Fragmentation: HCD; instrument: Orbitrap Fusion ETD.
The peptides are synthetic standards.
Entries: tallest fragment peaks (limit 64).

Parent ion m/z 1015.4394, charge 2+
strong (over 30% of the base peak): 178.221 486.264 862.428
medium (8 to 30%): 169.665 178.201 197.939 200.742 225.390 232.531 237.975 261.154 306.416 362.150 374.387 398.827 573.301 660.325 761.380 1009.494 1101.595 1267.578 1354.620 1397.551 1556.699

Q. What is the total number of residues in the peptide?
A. It has 20 residues.

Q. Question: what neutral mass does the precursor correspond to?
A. Mass (neutral) 2028.864 Da, computed as (m/z − 1.00728) × 2.

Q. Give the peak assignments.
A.
mz,ion
261.154,y2 +NK
486.264,y4 +PQ
573.301,y5 +S
660.325,y6 +S
761.380,y7 +T
862.428,y8 +T
1009.494,y9 +F
1267.578,y12 +GNS
1354.620,y13 +S
1556.699,y15 +SD

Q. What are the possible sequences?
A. NSGNTSDSGNSFTTSSPQNK
How sure: 99%

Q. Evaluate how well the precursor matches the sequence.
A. The m/z calculates to 1015.4383, so the error is +1.1 ppm.